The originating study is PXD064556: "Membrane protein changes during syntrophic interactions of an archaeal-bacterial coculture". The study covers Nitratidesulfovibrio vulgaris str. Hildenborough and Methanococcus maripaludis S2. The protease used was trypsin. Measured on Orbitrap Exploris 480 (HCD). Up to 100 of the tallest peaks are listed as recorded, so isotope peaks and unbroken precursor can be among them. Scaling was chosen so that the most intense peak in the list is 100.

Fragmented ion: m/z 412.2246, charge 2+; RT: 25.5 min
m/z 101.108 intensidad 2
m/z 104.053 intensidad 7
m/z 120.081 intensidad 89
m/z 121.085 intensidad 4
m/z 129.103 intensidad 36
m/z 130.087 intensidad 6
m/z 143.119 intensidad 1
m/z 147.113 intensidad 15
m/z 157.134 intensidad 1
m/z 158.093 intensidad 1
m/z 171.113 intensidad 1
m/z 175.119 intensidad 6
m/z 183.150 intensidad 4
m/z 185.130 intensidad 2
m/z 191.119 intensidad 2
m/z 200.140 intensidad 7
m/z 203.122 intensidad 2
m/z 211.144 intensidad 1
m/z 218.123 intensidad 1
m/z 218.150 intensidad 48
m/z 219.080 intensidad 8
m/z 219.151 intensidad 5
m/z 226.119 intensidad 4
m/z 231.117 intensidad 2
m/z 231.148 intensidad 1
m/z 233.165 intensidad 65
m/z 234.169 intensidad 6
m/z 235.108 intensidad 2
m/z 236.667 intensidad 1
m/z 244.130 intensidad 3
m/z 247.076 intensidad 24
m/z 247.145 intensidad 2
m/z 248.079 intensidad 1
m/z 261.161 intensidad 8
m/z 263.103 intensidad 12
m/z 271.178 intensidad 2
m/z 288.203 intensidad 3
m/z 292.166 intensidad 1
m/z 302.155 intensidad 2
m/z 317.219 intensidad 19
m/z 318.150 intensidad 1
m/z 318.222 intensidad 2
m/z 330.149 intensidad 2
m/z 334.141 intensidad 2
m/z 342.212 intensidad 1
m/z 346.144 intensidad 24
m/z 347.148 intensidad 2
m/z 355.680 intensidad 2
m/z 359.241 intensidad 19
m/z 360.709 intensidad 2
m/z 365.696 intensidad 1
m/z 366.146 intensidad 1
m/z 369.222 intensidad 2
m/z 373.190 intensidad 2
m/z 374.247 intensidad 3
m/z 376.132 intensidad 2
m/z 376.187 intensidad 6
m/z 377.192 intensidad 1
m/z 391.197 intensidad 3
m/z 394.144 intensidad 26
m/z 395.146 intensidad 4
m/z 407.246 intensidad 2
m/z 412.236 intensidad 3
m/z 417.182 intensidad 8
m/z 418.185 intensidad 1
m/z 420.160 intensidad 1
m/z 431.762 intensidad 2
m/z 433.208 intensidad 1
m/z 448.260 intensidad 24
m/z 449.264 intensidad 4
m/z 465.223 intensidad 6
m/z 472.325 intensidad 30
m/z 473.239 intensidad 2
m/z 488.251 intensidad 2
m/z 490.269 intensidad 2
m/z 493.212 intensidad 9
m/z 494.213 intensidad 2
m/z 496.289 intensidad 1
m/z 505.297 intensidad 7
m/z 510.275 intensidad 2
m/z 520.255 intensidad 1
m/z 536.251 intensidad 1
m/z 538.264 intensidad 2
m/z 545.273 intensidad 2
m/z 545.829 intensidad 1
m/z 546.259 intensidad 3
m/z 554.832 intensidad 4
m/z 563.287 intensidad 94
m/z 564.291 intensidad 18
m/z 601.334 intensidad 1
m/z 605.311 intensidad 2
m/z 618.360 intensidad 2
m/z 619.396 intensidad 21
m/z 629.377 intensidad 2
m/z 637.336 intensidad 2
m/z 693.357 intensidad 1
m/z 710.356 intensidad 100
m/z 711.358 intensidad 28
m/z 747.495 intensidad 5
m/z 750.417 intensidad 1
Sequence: LFDMVAK
Match confidence: 0.99
Calculated monoisotopic mass: 822.4310 Da | Mass error: +4.5 ppm | Share of listed intensity explained: 80% | Bonds covered: 6 of 6 | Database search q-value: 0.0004 | Source protein: Flagella accessory protein I (flaI, Q6LWN4) | Position in protein: 116-122 | Taxon: Methanococcus maripaludis | Precursor neutral mass: 822.435 Da | Stretches of unproven order: none
Peak labels: 710.36 y(6), 563.29 y(5), 120.08 F immonium, 233.17 a(2), 218.15 y(2), 129.10 y(1)-H2O, 711.36 y(6) isotope, 394.14 FDM internal, 448.26 y(4), 247.08 DM internal, 346.14 DMV internal, 317.22 y(3), 564.29 y(5) isotope, 147.11 y(1), 263.10 FD internal, 493.21 FDMV internal, 417.18 DMVA internal, 261.16 b(2), 219.08 DM-CO internal, 200.14 y(2)-H2O, 104.05 M immonium, 234.17 a(2) isotope, 130.09 y(1)-NH3, 376.19 b(3), 219.15 y(2) isotope, 395.15 FDM internal isotope, 449.26 y(4) isotope, 121.09 F immonium isotope, 546.26 y(5)-NH3, 545.27 y(5)-H2O, 231.12 MV internal, 203.12 MV-CO internal, 347.15 DMV internal isotope, 235.11 FD-CO internal, 318.22 y(3) isotope, 302.16 MVA internal, 101.11 K immonium, 355.68 y(6)++, 494.21 FDMV internal isotope, 248.08 DM internal isotope, 418.19 DMVA internal isotope, 171.11 VA internal, 143.12 VA-CO internal, 377.19 b(3) isotope
Looks chimeric with: KVFDKFLAIR, charge 3, m/z 412.92; its peaks: 175.12 y(1), 288.20 y(2), 359.24 y(3), 472.33 y(4), 490.27 b(4), 618.36 b(5), 619.40 y(5)